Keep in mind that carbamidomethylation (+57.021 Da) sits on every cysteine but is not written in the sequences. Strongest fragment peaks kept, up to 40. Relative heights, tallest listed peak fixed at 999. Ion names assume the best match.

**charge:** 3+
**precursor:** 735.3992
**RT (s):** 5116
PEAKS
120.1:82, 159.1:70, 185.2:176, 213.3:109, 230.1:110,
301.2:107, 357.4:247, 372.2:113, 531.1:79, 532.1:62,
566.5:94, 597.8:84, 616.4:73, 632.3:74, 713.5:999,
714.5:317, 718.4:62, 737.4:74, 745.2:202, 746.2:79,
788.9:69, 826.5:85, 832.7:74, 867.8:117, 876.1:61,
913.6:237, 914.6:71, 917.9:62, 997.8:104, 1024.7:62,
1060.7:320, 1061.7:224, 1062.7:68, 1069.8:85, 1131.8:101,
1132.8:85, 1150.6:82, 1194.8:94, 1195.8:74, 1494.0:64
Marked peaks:
* 737.4 = y7
* 1060.7 = y10
* 531.1 = y10++
* 1131.8 = y11
* 566.5 = y11++
* 745.2 = y14++
* 788.9 = y15++
* 867.8 = y17++
* 159.1 = b2
* 230.1 = b3
* 301.2 = b4
* 372.2 = b5
* 120.1 = Imm-F
* 1061.7 = y10 M+1
* 1132.8 = y11 M+1
ID: SAAAAVASSPFLAPLLHAEAGPR
ID confidence: very likely, 90%
Lower-ranked matches: n/a
Mods: none; Theoretical neutral mass: 2203.1750 Da; Precursor mass error: +0.4 ppm; Intensity explained: 34%; Backbone bonds with an ion: 10 of 22; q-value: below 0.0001; Protein: Uncharacterized protein (TGME49_292975, A0A125YQR9); Protein positions: 165-187; Species: Toxoplasma gondii; Measured neutral mass: 2203.176 Da

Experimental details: The specimen is from Toxoplasma gondii. Digest: trypsin. Acquisition was done on Orbitrap Eclipse. Fragment m/z values are accurate only to about 0.5.